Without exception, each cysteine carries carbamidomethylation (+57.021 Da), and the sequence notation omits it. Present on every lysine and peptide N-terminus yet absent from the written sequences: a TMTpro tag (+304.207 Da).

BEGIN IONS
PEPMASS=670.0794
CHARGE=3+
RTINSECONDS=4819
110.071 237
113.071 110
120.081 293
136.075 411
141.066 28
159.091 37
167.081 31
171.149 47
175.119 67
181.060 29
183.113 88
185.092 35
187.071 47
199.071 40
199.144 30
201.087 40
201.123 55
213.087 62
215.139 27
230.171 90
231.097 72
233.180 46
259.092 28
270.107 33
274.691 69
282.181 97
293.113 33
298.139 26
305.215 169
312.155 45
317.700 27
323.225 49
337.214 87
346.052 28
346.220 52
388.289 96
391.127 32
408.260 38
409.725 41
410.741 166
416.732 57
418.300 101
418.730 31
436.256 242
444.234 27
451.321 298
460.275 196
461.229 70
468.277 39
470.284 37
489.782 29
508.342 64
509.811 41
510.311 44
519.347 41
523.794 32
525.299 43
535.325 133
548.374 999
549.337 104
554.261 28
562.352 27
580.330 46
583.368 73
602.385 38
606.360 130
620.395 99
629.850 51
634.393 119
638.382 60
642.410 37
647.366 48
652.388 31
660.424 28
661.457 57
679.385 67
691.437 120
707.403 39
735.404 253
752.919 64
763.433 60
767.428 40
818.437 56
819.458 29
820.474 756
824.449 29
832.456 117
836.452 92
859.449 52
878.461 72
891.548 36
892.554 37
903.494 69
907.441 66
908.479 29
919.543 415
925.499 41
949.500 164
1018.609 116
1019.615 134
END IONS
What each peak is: 451.321 [y1], 548.374 [y2], 274.691 [y2(2+)], 661.457 [y3], 891.548 [y5], 418.300 [b1], 519.347 [b2], 620.395 [b3], 691.437 [b4], 820.474 [b5], 919.543 [b6], 1018.609 [b7], 602.385 [b3-H2O], 305.215 [cleaved tag], 892.554 [y5 iso1], 1019.615 [b7 iso1]
Proposed peptides:
* LTTAEVVVTEIPK (0.99)
Formula: C79[13C]14H160N16[15N]4O27
Backbone bonds with an ion: 11 of 12
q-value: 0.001
From protein: 60 kDa heat shock protein, mitochondrial (HSPD1, P10809)
Organism: Homo sapiens
Termini: one end was not made by the enzyme
Stretches of unproven order: T9-E10

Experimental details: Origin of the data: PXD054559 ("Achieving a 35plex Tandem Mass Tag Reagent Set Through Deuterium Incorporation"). The biological material was derived from Homo sapiens. Recorded for this sample: material: cells. The protease here was trypsin. These are HCD spectra.